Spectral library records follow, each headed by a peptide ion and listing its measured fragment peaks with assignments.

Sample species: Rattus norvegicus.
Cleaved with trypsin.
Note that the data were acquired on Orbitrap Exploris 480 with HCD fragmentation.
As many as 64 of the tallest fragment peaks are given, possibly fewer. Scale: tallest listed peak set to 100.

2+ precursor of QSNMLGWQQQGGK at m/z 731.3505
[110.071, 13]
[120.081, 6]
[129.066, 6]
[129.102, 14] [y1-H2O]
[147.113, 11] [y1]
[171.113, 9]
[175.119, 12]
[185.128, 12]
[185.165, 7]
[187.144, 8]
[201.123, 19]
[204.134, 9] [y2]
[211.108, 6]
[226.119, 6]
[244.092, 11]
[244.167, 8]
[245.076, 10]
[261.156, 11] [y3]
[284.197, 9]
[332.197, 8]
[355.124, 14]
[373.136, 11]
[419.225, 15]
[424.145, 25]
[425.141, 7]
[426.197, 6]
[442.157, 34]
[443.154, 6]
[460.167, 12]
[510.224, 7]
[527.246, 8]
[537.229, 11]
[537.753, 8]
[538.245, 8]
[555.239, 21]
[567.219, 9]
[573.253, 9]
[602.326, 9]
[605.290, 15]
[618.819, 10]
[623.791, 21] [y11++]
[625.308, 6]
[688.367, 8]
[699.345, 6]
[706.338, 22]
[714.347, 9]
[715.397, 8]
[721.839, 6]
[740.322, 6]
[758.333, 39]
[775.357, 100]
[862.445, 9]
[888.439, 65] [y8]
[972.436, 7]
[973.460, 6]
[1001.528, 10] [y9]
[1002.513, 9]
[1036.427, 14]
[1088.562, 16]
[1134.430, 6]
[1149.507, 6]
[1177.523, 7]
[1236.630, 9]
[1246.591, 7] [y11]
Assignment confidence: high, 99%

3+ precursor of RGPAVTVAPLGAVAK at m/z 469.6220
[110.071, 5]
[120.081, 82]
[129.102, 6] [y1-H2O]
[136.076, 4]
[147.113, 6] [y1]
[171.077, 3]
[173.129, 3]
[175.119, 11]
[183.149, 4]
[187.143, 6]
[211.145, 3]
[215.140, 3]
[218.151, 3] [y2]
[219.149, 34]
[221.129, 3]
[233.165, 59]
[234.144, 5]
[247.144, 13]
[249.124, 3]
[261.159, 22]
[272.171, 6]
[282.666, 11] [b6-H2O++]
[318.203, 3]
[328.210, 19] [y7++]
[332.201, 9] [b7-H2O++]
[333.182, 8]
[339.203, 6] [APLG internal]
[344.196, 4]
[358.162, 4]
[362.206, 5]
[373.220, 7]
[382.219, 8] [b4]
[403.215, 10]
[438.272, 4] [PLGAV internal]
[445.277, 8] [y5]
[448.240, 5]
[453.295, 3] [a5]
[459.753, 6]
[460.257, 7]
[462.232, 23]
[481.288, 12] [b5]
[509.306, 5] [PLGAVA internal]
[520.288, 3]
[558.361, 6] [y6]
[564.325, 21] [b6-H2O]
[575.315, 21]
[577.293, 16]
[582.336, 24] [b6]
[653.412, 6] [a7]
[655.414, 40] [y7]
[676.362, 100]
[681.403, 18] [b7]
[686.343, 4]
[690.366, 38]
[692.353, 11]
[694.351, 6]
[724.450, 4] [a8]
[726.452, 12] [y8]
[752.439, 10] [b8]
[753.451, 3]
[805.421, 7]
[823.430, 27]
[825.457, 4]
[837.432, 15]
Assignment confidence: high, 99%

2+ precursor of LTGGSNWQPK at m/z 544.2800
[110.071, 6]
[125.107, 6]
[129.102, 13] [y1-H2O]
[130.086, 6] [y1-NH3]
[142.123, 19]
[144.065, 6]
[147.113, 18] [y1]
[152.107, 10]
[159.077, 9] [TG internal]
[169.133, 10]
[175.119, 15]
[185.164, 9]
[187.072, 6]
[187.144, 57] [a2]
[189.087, 13]
[197.128, 8] [b2-H2O]
[199.071, 10]
[213.158, 4]
[215.139, 30] [b2]
[216.098, 8] [TGG internal]
[217.082, 18]
[240.098, 5]
[241.081, 7]
[244.165, 33] [y2]
[245.077, 9]
[254.149, 6] [b3-H2O]
[259.091, 6]
[260.196, 7]
[316.116, 4]
[327.129, 5]
[331.197, 30]
[355.198, 6] [y3-NH3]
[370.170, 5]
[372.225, 4] [y3]
[412.736, 5]
[428.227, 6]
[444.281, 8]
[484.254, 8]
[487.736, 6] [y9++]
[502.195, 6]
[518.283, 12]
[526.269, 9]
[527.258, 28]
[535.273, 4] [prec-H2O++]
[558.303, 5] [y4]
[608.279, 7]
[613.238, 11]
[617.355, 11]
[630.261, 6]
[672.347, 5] [y5]
[714.423, 9]
[727.387, 5]
[728.378, 7]
[745.407, 16]
[759.377, 9] [y6]
[771.337, 4]
[816.396, 14] [y7]
[828.363, 11]
[856.429, 13]
[873.422, 100] [y8]
[875.440, 10]
[957.414, 12]
[974.470, 34] [y9]
[984.462, 8]
Assignment confidence: high, 99%